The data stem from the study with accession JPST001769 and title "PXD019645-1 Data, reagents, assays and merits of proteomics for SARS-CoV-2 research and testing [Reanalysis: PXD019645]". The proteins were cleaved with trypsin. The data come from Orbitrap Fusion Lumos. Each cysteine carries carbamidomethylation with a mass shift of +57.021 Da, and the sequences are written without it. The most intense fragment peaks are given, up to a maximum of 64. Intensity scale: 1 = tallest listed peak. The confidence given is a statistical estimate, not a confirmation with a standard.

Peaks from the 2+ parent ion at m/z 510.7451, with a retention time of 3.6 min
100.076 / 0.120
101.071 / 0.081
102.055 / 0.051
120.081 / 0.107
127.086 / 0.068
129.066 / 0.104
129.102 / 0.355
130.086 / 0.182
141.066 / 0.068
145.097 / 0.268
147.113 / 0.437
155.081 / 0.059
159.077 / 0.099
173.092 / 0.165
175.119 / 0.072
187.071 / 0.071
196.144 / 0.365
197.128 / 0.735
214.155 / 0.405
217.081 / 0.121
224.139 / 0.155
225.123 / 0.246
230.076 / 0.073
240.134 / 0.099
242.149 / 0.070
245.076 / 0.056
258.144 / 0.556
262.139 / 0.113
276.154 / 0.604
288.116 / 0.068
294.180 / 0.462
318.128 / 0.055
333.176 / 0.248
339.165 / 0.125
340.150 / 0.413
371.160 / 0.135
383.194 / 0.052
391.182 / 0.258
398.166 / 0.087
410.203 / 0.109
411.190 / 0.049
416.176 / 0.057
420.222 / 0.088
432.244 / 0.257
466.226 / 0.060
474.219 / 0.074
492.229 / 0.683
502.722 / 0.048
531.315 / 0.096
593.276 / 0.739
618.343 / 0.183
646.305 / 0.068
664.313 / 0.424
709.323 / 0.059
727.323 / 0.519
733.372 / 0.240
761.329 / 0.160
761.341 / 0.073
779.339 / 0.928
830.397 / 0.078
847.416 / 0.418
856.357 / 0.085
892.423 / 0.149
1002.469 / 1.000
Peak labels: y1 (147.113), y2 (276.154), y3 (391.182), y4 (492.229), y5 (593.276), y6 (664.313), y7 (779.339), y8 (892.423), b2 (242.149), y1-18 (129.102), y1-17 (130.086), y2-18 (258.144), y4-18 (474.219), y6-18 (646.305), y7-18 (761.329), b2-18 (224.139), b2-17 (225.123), b3-18 (339.165), b3-17 (340.150), b4-18 (410.203), b4-17 (411.190), b7-18 (727.323), a1 (101.071), a2 (214.155), internal-AT-28 (145.097), internal-AT-18 (155.081), internal-DA-28 (159.077), internal-AT (173.092), internal-DA (187.071), internal-TD (217.081), internal-DE (245.076), internal-DAT (288.116), internal-TTD (318.128), immonium E (102.055)
Shortlist:
* QLDATTDEK: 0.99
Modifications: none
Monoisotopic mass: 1019.4771 Da
Precursor mass error: -1.4 ppm
Bonds covered: 8 of 8